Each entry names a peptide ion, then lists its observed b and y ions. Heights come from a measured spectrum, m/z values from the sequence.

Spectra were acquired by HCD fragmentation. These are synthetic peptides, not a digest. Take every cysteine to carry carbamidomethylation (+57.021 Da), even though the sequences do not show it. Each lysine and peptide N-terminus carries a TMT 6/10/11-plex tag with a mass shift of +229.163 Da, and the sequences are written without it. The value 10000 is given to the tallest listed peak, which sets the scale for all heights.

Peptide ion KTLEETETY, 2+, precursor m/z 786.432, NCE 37
530.33 (10000) "b5^2+", 645.37 (7598) "b7^2+", 580.85 (6899) "b6^2+", 465.80 (6602) "b4^2+", 182.08 (3201) "y1", 283.13 (2800) "y2", 1059.65 (2400) "b5", 930.60 (2300) "b4", 587.43 (2200) "b1", 695.90 (2200) "b8^2+"
688.48 (1300) "b2", 801.56 (1200) "b3", 1160.69 (1000) "b6", 1289.74 (900) "b7"

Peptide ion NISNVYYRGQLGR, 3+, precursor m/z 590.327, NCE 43
658.37 (10000) "b4", 175.12 (8301) "y1", 344.21 (7500) "b1", 530.30 (5601) "y5", 457.30 (4800) "b2", 544.33 (3899) "b3", 757.44 (3000) "b5", 345.22 (1899) "y3", 232.14 (1500) "y2", 713.38 (1500) "y12^2+"
656.84 (1000) "y11^2+", 797.93 (800) "b12^2+", 920.50 (800) "b6", 425.24 (700) "y7^2+", 473.28 (700) "y4", 506.77 (600) "y8^2+", 556.30 (600) "y9^2+", 712.88 (600) "b10^2+", 620.34 (500) "b8^2+", 648.85 (400) "b9^2+"
769.42 (300) "b11^2+", 343.71 (200) "y6^2+"

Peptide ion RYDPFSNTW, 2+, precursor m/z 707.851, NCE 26
664.36 (10000) "b3", 751.34 (5400) "y6", 605.81 (3401) "b8^2+", 555.28 (1600) "b7^2+", 1109.56 (1200) "b7", 306.14 (900) "y2", 1210.61 (600) "b8", 205.10 (500) "y1", 908.48 (500) "b5", 995.51 (400) "b6"
386.27 (300) "b1", 454.75 (300) "b5^2+", 498.26 (300) "b6^2+", 549.33 (200) "b2", 420.19 (100) "y3"

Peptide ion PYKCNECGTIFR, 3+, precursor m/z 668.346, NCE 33
175.12 (10000) "y1", 784.88 (9800) "b9^2+", 625.83 (5200) "b6^2+", 914.96 (5200) "b11^2+", 841.43 (4900) "b10^2+", 424.28 (3101) "b3^2+", 753.37 (3101) "y6", 561.31 (2700) "b5^2+", 734.36 (2500) "b8^2+", 705.85 (2100) "b7^2+"
490.29 (1600) "b2", 504.29 (1600) "b4^2+", 757.38 (1600) "y10^2+", 838.91 (1500) "y11^2+", 593.34 (1300) "y5", 322.19 (1000) "y2", 882.41 (1000) "y7", 1156.49 (1000) "y9", 996.46 (900) "y8", 435.27 (400) "y3"
536.32 (400) "y4"

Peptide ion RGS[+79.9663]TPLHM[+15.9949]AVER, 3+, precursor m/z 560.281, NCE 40
175.12 (10000) "y1", 474.27 (6201) "y4", 379.68 (2000) "y6^2+", 621.30 (1801) "y5", 403.23 (1500) "y3", 529.77 (1300) "b7^2+", 305.65 (1100) "b3^2+", 461.24 (1100) "b6^2+", 304.16 (1000) "y2", 386.27 (900) "b1"
222.15 (800) "b2^2+", 603.29 (800) "b8^2+", 758.36 (800) "y6", 193.64 (600) "b1^2+", 484.75 (600) "y8^2+", 968.50 (400) "y8", 443.29 (300) "b2", 921.48 (300) "b6", 356.17 (200) "b4^2+", 404.70 (200) "b5^2+"
436.23 (200) "y7^2+"

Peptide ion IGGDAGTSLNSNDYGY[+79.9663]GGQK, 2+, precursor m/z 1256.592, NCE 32
572.32 (10000) "b4", 1081.49 (4800) "y7", 376.28 (3601) "y1", 343.25 (3301) "b1", 1431.69 (3201) "b13", 618.38 (2900) "y4", 1001.55 (2300) "b9", 918.43 (2000) "y6", 643.36 (1600) "b5", 1115.59 (1500) "b10"
888.46 (1400) "b8", 400.28 (1200) "b2", 801.43 (1200) "b7", 561.36 (1100) "y3", 1196.52 (1100) "y8", 700.38 (1000) "b6", 1397.59 (1000) "y10", 504.33 (900) "y2", 1316.66 (800) "b12", 1511.64 (800) "y11"
457.30 (700) "b3", 861.41 (500) "y5", 1202.62 (500) "b11", 1940.86 (500) "y16", 1310.56 (400) "y9", 1594.75 (400) "b14", 1085.47 (300) "y19^2+", 1624.72 (300) "y12", 1711.75 (300) "y13"

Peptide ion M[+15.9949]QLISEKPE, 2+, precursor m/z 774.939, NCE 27
652.89 (10000) "b7^2+", 818.46 (3999) "b5", 731.43 (2700) "b4", 931.53 (2400) "y6", 602.37 (2200) "y3", 1172.67 (2000) "y8", 947.51 (1801) "b6", 618.35 (1500) "b3", 1044.61 (1400) "y7", 377.21 (1100) "b1"
701.41 (800) "b8^2+", 505.26 (600) "b2", 245.11 (400) "y2"

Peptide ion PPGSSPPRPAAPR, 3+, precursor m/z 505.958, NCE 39
175.12 (10000) "y1", 511.30 (8901) "y5", 595.33 (7402) "y12^2+", 655.36 (5298) "b5", 622.85 (3701) "b11^2+", 503.29 (2700) "b8^2+", 671.38 (2600) "b12^2+", 568.33 (2500) "b4", 431.26 (2400) "y8^2+", 587.33 (1300) "b10^2+"
256.15 (1200) "y5^2+", 272.17 (1200) "y2", 343.21 (1200) "y3", 481.30 (1000) "b3", 414.25 (800) "y4", 474.77 (800) "y9^2+", 546.80 (800) "y11^2+", 1189.64 (800) "y12", 327.22 (600) "b1", 518.29 (400) "y10^2+"
861.51 (300) "y8", 382.73 (200) "y7^2+", 551.81 (200) "b9^2+"

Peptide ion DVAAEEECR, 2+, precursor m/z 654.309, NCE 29
973.47 (10000) "b7", 335.15 (9302) "y2", 715.38 (5000) "b5", 844.42 (4399) "b6", 345.20 (3799) "b1", 963.42 (3101) "y8", 593.23 (2900) "y4", 464.19 (2300) "y3", 586.34 (2200) "b4", 864.35 (2100) "y7"
444.27 (1899) "b2", 175.12 (1700) "y1", 515.30 (1700) "b3", 793.31 (1300) "y6", 1133.50 (1200) "b8", 722.28 (400) "y5"

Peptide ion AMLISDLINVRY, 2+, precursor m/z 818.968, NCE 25
777.46 (10000) "y6", 860.47 (8701) "b6", 728.43 (5098) "b11^2+", 301.21 (2700) "b1", 658.42 (2700) "b4", 545.33 (2600) "b3", 432.25 (1801) "b2", 979.52 (1801) "y8", 1092.60 (1100) "y9", 1336.73 (800) "y11"
973.56 (700) "b7", 1086.64 (700) "b8", 1205.69 (700) "y10", 551.29 (600) "y4", 745.45 (600) "b5", 338.18 (500) "y2", 437.25 (500) "y3", 664.38 (500) "y5", 892.49 (400) "y7"

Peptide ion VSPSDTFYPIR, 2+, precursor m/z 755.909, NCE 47
175.12 (10000) "y1", 329.24 (7202) "b1", 416.27 (5400) "b2", 715.38 (5098) "b5", 385.26 (3701) "y3", 796.44 (2000) "y6", 816.43 (1500) "b6", 548.32 (800) "y4", 600.36 (700) "b4", 288.20 (500) "y2"
695.39 (500) "y5", 963.50 (400) "b7", 998.49 (200) "y8", 1095.55 (200) "y9", 1182.58 (200) "y10", 911.46 (100) "y7"

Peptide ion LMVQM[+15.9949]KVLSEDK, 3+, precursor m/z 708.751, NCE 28
376.28 (10000) "y1", 652.90 (5000) "b7^2+", 707.38 (5000) "y4", 874.99 (5000) "b11^2+"